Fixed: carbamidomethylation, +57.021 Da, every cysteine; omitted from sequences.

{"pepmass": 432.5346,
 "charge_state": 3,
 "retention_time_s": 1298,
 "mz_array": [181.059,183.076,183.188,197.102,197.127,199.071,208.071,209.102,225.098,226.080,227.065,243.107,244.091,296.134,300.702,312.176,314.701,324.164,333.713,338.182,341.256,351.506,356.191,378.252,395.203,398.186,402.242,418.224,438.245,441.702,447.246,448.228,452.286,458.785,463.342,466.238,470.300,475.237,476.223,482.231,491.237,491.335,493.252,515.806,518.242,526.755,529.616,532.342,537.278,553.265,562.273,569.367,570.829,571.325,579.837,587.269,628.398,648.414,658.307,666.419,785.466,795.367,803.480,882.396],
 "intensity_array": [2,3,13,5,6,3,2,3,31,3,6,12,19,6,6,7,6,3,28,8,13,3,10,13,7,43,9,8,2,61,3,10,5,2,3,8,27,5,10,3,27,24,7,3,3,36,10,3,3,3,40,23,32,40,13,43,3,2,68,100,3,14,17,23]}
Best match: (+43.01)-EAAVSHAGSMHR (firm, 99%)
Chemical formula: C51H82N20O18S; Theoretical neutral mass: 1294.5837 Da; Precursor mass error: -1.3 ppm; Intensity explained: 47%; Cleavages seen: 8 of 11; Protein: Nck-associated protein 1 (NCKAP1, Q9Y2A7); Species: Homo sapiens; Neutral mass: 1294.582 Da; Order not shown by the fragments: G8-M10, H11-R12
Explained peaks: 312.176: y(2), 587.269: y(5), 658.307: y(6), 795.367: y(7), 398.186: y(7)++, 882.396: y(8), 441.702: y(8)++, 491.237: y(9)++, 526.755: y(10)++, 351.506: y(10)+++, 562.273: y(11)++, 244.091: b(2), 482.231: y(9)-H2O++, 518.242: y(10)-NH3++, 553.265: y(11)-H2O++, 226.080: b(2)-H2O, 197.102: int(SH-CO), 209.102: int(HA), 225.098: int(SH), 296.134: int(SHA), 324.164: int(VSH), 395.203: int(AVSH)

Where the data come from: Material from Homo sapiens was analysed. Digestion was done with trypsin. Fragmentation: HCD.